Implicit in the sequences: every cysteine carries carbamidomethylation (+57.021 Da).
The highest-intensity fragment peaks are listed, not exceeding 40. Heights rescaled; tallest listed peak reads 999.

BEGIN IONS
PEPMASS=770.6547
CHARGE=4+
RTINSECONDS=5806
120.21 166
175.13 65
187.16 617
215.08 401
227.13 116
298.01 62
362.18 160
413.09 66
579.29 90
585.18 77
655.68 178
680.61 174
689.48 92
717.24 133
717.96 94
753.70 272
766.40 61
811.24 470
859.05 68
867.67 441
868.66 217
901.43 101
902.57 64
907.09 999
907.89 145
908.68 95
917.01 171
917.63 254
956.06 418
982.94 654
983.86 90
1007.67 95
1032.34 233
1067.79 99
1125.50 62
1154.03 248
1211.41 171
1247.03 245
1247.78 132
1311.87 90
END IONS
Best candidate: TIFPEADGDAVMVIDQTRLPFAFELKR
Conf.: 0.99
Calculated mass: 3078.5848 Da; Cleavages seen: 16 of 26; Protein match: Methylthioribose-1-phosphate isomerase (mtnA, B7KZ66); Precursor neutral mass: 3078.590 Da; Order taken from the database: T1-I2, P4-E5, T17-L19, P20-K26
Peak identities:
175.13 → y(1)
1007.67 → y(8)
689.48 → y(11)(2+)
753.70 → y(12)(2+)
811.24 → y(13)(2+)
867.67 → y(14)(2+)
917.01 → y(15)(2+)
982.94 → y(16)(2+)
655.68 → y(16)(3+)
1032.34 → y(17)(2+)
1067.79 → y(18)(2+)
1125.50 → y(19)(2+)
1154.03 → y(20)(2+)
1211.41 → y(21)(2+)
1247.03 → y(22)(2+)
907.09 → y(24)(3+)
956.06 → y(25)(3+)
215.08 → b(2)
362.18 → b(3)
187.16 → a(2)
766.40 → precursor-H2O(4+)
120.21 → Imm-F

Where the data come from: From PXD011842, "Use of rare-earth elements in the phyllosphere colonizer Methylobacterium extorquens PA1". Organism(s): Methylorubrum extorquens PA1. Experimental condition: strain: PA1; material: bacterial cells. The sample was digested using trypsin. Instrument: Orbitrap Fusion (fragmentation by HCD). Fragment masses are of low resolution, good to about 0.5 m/z.